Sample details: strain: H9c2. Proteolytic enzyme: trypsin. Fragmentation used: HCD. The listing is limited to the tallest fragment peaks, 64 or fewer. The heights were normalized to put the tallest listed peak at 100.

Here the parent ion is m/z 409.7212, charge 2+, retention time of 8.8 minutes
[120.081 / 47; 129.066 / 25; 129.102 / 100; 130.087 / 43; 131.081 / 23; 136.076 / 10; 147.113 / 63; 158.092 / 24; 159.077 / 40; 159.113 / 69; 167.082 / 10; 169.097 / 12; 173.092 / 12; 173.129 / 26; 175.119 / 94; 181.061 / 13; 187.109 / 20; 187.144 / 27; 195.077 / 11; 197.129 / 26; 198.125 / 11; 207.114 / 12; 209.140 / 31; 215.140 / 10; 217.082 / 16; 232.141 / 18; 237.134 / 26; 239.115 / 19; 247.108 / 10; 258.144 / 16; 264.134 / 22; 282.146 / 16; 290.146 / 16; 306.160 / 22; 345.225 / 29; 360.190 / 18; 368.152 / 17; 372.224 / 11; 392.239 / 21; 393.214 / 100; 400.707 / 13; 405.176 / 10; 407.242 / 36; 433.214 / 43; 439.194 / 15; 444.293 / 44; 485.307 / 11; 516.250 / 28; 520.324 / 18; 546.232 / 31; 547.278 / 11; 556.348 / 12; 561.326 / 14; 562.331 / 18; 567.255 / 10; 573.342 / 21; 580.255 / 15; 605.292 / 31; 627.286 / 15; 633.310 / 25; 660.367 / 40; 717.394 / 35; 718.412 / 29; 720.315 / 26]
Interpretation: TGSEVIGR [0.99]
Formula: C33H59N11O13 | Intensity explained: 22% | Measured neutral mass: 817.428 Da | Order not fixed by the main ion series: none
Fragment matches:
- a2, 131.081
- y1-NH3, 158.092
- b2, 159.077
- y1, 175.119
- y2, 232.141
- y3, 345.225
- y4, 444.293
- y5, 573.342
- y6, 660.367
- y7, 717.394
Probable second peptide in the scan: HVIGLQM[Oxidation]GSNR, 3+, precursor 409.88. Ions: b2 237.134, b4 407.242, y4 433.214, b5 520.324, y5 580.255